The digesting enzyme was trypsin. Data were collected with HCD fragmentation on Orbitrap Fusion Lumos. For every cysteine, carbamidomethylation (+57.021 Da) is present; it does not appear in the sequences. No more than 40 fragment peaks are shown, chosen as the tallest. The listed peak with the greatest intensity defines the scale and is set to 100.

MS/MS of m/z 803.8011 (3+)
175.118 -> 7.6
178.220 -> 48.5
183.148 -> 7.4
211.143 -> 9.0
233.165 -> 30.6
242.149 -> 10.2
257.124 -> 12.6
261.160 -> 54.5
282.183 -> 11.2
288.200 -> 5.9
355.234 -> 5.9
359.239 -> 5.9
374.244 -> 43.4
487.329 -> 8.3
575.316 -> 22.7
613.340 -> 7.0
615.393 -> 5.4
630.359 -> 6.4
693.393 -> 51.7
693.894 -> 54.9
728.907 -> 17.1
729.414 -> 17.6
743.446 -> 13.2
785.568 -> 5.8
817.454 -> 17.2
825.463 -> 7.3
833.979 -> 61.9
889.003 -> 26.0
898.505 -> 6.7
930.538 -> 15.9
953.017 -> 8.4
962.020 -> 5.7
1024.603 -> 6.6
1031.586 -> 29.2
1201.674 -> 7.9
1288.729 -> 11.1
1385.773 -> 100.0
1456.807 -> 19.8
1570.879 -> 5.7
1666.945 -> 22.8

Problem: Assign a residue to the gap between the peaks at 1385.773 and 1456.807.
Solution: Delta = 71.034; match: alanine (A) (residue mass 71.037).

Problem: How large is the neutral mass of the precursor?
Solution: 2408.381 Da, i.e. (m/z − 1.00728) × 3.

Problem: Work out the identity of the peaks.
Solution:
mz,ion
175.118,y1 +R
288.200,y2 +L
359.239,y3 +A
575.316,y5 +SE
817.454,y6 +K[+114.0429]
930.538,y7 +L
1031.586,y8 +T
1201.674,y10 +GL
1288.729,y11 +S
1385.773,y12 +P
693.393,y12++
1456.807,y13 +A
728.907,y13++
1666.945,y15 +PL
833.979,y15++
261.160,b2 +LF
374.244,b3 +L
487.329,b4 +L
615.393,b5 +Q
743.446,b6 +Q
825.463,y15-NH3++
889.003,y16-H2O++
233.165,a2
183.148,PL-CO internal
211.143,PL internal
242.149,LQ internal
257.124,QQ internal
282.183,PLA internal
355.234,LLQ internal
693.894,y12++ isotope
729.414,y13++ isotope

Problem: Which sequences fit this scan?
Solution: LFLLQQPLAPSGLTLK[+114.0429]SEALR
Assignment confidence: 99%